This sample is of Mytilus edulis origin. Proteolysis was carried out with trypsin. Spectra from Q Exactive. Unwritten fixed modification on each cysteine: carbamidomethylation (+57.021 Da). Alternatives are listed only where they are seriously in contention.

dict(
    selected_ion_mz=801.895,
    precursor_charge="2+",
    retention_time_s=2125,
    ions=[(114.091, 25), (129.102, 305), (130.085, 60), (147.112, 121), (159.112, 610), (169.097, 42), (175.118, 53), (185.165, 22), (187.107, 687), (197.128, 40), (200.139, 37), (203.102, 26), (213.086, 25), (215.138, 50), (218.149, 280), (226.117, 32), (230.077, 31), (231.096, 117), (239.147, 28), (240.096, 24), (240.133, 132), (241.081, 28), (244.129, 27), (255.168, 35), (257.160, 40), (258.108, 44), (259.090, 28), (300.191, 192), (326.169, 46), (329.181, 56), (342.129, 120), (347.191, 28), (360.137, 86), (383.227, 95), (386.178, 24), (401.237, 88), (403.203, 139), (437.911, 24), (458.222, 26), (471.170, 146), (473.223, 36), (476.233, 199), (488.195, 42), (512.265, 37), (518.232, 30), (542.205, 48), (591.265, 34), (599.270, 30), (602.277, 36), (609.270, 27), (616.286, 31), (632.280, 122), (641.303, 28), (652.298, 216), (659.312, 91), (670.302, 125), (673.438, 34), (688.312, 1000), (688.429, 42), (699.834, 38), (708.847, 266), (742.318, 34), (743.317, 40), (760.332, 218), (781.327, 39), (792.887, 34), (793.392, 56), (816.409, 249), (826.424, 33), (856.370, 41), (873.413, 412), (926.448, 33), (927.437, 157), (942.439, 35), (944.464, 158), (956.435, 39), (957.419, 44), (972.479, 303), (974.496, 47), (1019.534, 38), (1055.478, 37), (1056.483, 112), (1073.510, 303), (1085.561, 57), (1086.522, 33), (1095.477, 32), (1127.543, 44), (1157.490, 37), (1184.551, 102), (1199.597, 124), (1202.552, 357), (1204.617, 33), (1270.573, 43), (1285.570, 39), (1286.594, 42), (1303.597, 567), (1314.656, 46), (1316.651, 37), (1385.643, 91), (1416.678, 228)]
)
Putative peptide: not identified
Observed mass: 1601.775 Da